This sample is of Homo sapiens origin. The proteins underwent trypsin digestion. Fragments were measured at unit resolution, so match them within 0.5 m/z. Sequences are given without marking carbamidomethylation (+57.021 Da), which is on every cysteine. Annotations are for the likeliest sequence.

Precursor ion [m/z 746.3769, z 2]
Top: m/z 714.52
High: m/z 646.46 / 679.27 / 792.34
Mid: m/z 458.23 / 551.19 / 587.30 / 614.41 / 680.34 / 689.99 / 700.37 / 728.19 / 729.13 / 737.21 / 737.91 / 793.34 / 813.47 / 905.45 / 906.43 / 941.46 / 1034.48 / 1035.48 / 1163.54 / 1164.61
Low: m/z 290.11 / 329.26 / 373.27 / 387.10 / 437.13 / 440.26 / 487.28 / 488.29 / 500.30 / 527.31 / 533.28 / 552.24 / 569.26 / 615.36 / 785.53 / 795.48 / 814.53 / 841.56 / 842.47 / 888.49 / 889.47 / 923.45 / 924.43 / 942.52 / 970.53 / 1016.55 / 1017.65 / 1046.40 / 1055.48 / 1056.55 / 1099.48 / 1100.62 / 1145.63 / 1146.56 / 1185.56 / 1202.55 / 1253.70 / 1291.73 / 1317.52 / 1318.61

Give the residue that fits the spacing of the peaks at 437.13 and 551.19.
The match is asparagine (N): gap 114.06, residue mass 114.04.

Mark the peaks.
{"290.11": "y2+ +DR", "437.13": "y3+ +M(ox)", "551.19": "y4+ +N", "679.27": "y5+ +Q", "792.34": "y6+ +I", "905.45": "y7+ +L", "1034.48": "y8+ +E", "1163.54": "y9+ +E", "646.46": "y10++ +K", "689.99": "y11++ +S", "329.26": "b3+ +LSK", "458.23": "b4+ +E", "587.30": "b5+ +E", "700.37": "b6+ +L", "813.47": "b7+ +I", "941.46": "b8+ +Q", "1055.48": "b9+ +N", "1202.55": "b10+ +M(ox)", "1317.52": "b11+ +D", "888.49": "y7-NH3+", "1016.55": "y8-H2O+", "1145.63": "y9-H2O+", "440.26": "b4-H2O+", "569.26": "b5-H2O+", "795.48": "b7-H2O+", "923.45": "b8-H2O+", "924.43": "b8-NH3+", "1185.56": "b10-NH3+", "785.53": "a7+", "737.21": "precursor-H2O++", "552.24": "y4+ isotope", "680.34": "y5+ isotope", "793.34": "y6+ isotope", "814.53": "b7+ isotope", "906.43": "y7+ isotope", "942.52": "b8+ isotope", "1017.65": "y8-H2O+ isotope", "1035.48": "y8+ isotope", "1056.55": "b9+ isotope", "1164.61": "y9+ isotope", "1318.61": "b11+ isotope"}

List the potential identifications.
LSKEELIQNM(ox)DR [99%]

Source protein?
Nuclear receptor corepressor 2 (NCOR2, Q9Y618), residues 167 to 178.

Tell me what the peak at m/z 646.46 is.
The annotation at m/z 646.46 is y10++, which stands for the last 10 residues (KEELIQNMDR), charge 2+.

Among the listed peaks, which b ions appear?
b3, b4, b5, b6, b7, b8, b9, b10 and b11.